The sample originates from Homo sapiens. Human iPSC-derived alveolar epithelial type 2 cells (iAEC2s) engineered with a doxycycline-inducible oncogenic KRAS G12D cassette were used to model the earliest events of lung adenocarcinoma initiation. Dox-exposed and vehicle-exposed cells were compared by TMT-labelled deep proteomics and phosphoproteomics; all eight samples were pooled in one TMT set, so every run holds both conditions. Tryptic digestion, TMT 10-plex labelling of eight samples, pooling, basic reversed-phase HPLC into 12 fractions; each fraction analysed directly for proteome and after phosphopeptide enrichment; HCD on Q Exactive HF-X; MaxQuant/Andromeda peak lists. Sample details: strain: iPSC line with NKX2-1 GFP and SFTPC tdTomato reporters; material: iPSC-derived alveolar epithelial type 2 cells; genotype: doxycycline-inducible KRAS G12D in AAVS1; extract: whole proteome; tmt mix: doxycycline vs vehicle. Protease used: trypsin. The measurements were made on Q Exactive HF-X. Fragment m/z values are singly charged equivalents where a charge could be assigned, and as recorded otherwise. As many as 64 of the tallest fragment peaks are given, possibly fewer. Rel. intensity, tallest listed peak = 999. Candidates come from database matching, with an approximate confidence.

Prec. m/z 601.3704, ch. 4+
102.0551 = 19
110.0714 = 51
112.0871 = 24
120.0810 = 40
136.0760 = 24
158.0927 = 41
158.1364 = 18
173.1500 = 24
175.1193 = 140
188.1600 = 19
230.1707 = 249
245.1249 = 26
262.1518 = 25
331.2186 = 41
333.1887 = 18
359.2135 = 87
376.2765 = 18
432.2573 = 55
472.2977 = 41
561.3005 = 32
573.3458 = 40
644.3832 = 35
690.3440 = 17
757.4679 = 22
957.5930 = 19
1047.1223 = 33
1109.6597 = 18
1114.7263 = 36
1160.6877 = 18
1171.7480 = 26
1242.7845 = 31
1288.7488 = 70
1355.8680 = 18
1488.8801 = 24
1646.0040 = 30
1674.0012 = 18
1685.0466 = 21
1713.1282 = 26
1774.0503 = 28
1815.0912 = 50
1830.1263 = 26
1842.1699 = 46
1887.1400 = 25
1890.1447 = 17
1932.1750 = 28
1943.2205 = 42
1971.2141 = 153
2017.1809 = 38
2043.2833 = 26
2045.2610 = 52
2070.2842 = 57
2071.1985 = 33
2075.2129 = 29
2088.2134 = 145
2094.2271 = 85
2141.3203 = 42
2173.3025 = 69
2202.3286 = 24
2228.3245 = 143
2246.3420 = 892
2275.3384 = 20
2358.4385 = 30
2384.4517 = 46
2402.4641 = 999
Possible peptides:
  (tmt)-ELTALK(tmt)GALK(tmt)EEVASR: 99%
Mods: a TMT 6/10/11-plex tag on the N-terminus, a TMT 6/10/11-plex tag on K6 and a TMT 6/10/11-plex tag on K10
Chemical formula: C98[13C]12H191N24[15N]3O31
Mass error: +0.5 ppm
Bond coverage: 15 of 15
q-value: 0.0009
From protein: Cingulin (CGN, Q9P2M7)
Fragment annotation: 102.0551 is E immonium, 112.0871 is R-NH3 immonium, 158.0927 is y1-NH3, 175.1193 is y1, 230.1707 is intact tag, 245.1249 is y2-NH3, 262.1518 is y2, 331.2186 is a1, 333.1887 is y3, 359.2135 is b1, 432.2573 is y4, 472.2977 is b2, 561.3005 is y5, 573.3458 is b3, 644.3832 is b4, 690.3440 is y6, 757.4679 is b5, 1114.7263 is b6, 1160.6877 is y8, 1171.7480 is b7, 1242.7845 is b8, 1288.7488 is y10, 1355.8680 is b9, 1646.0040 is y11, 1713.1282 is b10, 1830.1263 is y13, 1842.1699 is b11, 1943.2205 is a12, 1971.2141 is b12, 2070.2842 is b13, 2141.3203 is b14, 2402.4641 is prec